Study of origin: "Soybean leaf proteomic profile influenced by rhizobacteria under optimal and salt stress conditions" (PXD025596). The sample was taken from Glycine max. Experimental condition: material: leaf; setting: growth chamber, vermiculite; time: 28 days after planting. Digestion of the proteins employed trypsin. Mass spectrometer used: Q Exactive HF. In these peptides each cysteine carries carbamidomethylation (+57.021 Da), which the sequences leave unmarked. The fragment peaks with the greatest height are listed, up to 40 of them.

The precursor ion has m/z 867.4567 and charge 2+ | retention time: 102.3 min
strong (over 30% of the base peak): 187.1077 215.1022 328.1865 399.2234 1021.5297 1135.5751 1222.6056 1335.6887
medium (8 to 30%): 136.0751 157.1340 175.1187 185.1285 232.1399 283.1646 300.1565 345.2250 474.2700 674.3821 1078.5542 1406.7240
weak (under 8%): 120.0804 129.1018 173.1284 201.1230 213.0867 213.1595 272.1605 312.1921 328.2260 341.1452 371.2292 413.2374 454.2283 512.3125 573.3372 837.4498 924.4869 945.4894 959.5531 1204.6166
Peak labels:
136.0751 imm. Y
157.1340 IA-CO internal
173.1284 LS-CO internal
175.1187 y1
185.1285 IA internal
187.1077 a2
201.1230 LS internal
213.1595 VI internal
215.1022 b2
232.1399 y2
272.1605 ALS internal
300.1565 ELG internal
328.1865 b3
345.2250 y3
371.2292 a4
399.2234 b4
454.2283 y8-NH3^2
474.2700 y4
512.3125 b5
573.3372 y5
674.3821 y6
837.4498 y7
924.4869 y8
1021.5297 y9
1078.5542 y10
1135.5751 y11
1222.6056 y12
1335.6887 y13
1406.7240 y14
Assignment: DVIALSGGPSYTVELGR
Confidence: 99%
Also possible: nothing close
PTMs: none
Theoretical neutral mass: 1732.8996 Da
Error: -0.4 ppm
Matched intensity: 94%
Precursor neutral mass: 1732.899 Da
Residues the ladder does not order: D1-V2